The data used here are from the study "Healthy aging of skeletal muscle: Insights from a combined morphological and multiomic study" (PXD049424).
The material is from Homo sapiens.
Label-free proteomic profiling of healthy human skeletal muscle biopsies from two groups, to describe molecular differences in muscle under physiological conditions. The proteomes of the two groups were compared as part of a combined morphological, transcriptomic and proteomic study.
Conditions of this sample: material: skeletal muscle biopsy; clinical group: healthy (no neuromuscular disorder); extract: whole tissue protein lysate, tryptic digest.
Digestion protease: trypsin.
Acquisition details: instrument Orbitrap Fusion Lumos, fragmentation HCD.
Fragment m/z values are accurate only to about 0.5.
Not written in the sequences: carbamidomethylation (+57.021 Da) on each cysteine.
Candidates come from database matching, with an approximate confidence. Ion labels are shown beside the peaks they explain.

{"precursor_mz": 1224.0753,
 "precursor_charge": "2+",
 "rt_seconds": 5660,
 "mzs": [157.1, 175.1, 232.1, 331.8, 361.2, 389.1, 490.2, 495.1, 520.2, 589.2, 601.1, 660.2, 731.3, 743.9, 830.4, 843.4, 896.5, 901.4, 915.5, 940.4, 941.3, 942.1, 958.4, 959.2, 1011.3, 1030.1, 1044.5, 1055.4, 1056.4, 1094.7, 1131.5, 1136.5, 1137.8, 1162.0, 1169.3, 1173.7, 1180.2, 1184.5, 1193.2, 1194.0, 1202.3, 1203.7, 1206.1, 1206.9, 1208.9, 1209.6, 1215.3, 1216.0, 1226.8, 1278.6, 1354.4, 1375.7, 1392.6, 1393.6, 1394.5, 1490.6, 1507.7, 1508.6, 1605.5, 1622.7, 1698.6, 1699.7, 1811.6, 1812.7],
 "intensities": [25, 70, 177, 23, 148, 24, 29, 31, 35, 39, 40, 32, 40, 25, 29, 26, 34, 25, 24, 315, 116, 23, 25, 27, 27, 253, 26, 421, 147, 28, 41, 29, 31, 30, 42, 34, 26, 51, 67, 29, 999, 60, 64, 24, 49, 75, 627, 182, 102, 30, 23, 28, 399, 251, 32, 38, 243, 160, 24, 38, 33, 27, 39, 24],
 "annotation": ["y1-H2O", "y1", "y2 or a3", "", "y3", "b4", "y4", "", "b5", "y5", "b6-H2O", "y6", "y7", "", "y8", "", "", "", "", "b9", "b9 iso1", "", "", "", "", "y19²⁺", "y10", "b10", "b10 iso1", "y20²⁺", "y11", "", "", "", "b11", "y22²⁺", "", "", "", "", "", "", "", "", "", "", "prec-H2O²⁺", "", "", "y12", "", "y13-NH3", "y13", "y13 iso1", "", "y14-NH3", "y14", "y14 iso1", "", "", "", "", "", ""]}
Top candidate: TASEMVLADDNFSTIVAAVEEGR and a sodium ion in place of a proton (+21.982 Da), position not fixed by the fragments (prob. 90%)
Neutral mass: 2446.136 Da